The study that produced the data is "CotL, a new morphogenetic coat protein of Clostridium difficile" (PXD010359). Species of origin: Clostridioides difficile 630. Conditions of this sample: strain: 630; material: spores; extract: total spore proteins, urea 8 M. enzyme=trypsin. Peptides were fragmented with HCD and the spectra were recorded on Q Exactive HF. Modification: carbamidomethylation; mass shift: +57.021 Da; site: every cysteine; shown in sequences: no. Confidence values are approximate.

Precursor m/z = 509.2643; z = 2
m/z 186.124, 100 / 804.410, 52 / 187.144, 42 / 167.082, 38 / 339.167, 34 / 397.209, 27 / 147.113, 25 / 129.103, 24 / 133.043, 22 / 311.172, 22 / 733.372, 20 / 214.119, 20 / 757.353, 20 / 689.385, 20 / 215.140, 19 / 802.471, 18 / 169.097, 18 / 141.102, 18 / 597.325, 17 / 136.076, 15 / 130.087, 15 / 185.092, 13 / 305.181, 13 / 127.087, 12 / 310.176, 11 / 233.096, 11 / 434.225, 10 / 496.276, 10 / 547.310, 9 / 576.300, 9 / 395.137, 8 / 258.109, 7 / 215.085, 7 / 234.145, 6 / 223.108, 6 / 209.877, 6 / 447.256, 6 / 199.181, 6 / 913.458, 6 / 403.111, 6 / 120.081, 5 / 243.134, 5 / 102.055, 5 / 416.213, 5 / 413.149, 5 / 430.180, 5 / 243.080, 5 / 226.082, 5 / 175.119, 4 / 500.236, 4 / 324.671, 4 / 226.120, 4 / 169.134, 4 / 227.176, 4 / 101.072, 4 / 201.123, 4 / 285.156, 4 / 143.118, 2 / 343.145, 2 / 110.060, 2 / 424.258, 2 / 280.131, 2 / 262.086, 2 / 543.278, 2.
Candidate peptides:
* NVAGEIEASK (prob. 99%)
Mods: none
Error: +0.2 ppm
From protein: Ribonuclease H (CD630_14320, Q18BV0)
Protein positions: 109-118
Precursor neutral mass: 1016.514 Da
Residues the ladder does not order: N1-V2, G4-E5
Peak assignments: 147.113 = y1 | 234.145 = y2 | 305.181 = y3 | 434.225 = y4 | 547.310 = y5 | 733.372 = y7 | 804.410 = y8 | 214.119 = b2 | 285.156 = b3 | 129.103 = y1-H2O | 130.087 = y1-NH3 | 416.213 = y4-H2O | 186.124 = a2 | 258.109 = internal-AGE | 102.055 = imm E